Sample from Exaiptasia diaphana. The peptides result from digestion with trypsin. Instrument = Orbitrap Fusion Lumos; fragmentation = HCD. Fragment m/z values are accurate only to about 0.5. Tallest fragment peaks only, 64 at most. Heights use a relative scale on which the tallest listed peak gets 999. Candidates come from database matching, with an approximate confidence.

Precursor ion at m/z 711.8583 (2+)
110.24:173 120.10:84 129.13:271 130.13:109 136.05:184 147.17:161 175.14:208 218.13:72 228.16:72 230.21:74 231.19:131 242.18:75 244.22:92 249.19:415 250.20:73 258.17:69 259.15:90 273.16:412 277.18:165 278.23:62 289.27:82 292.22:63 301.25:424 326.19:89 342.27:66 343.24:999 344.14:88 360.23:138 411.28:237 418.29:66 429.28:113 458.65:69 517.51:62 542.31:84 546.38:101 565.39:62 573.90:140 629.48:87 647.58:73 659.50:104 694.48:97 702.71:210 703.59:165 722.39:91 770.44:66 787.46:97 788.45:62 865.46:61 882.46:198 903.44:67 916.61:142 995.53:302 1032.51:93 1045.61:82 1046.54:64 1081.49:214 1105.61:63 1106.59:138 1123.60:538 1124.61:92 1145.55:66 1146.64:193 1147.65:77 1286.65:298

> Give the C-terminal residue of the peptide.
The residue is lysine (K).

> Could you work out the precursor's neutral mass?
The value is 1421.702 Da, the product of (m/z − 1.00728) and 2.

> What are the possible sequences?
EFTEEQLKEAAK
Confidence in the match: confident, 99%

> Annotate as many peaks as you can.
ion	m/z
imm(F)	120.10
y1-H2O+	129.13
y1+	147.17
y2+	218.13
a2+	249.19
b2-H2O+	259.15
b2+	277.18
y3+	289.27
b3-H2O+	360.23
y4+	418.29
y5+	546.38
y10++	573.90
y11++	647.58
y6+	659.50
precursor-H2O++	702.71
y7-NH3+	770.44
y7+	787.46
y7+ isotope	788.45
y8+	916.61
y9+	1045.61
y9+ isotope	1046.54
a9+	1106.59
y10+	1146.64
y10+ isotope	1147.65

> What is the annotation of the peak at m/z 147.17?
That peak, m/z 147.17, is y1+: the last residue (K), charge 1+.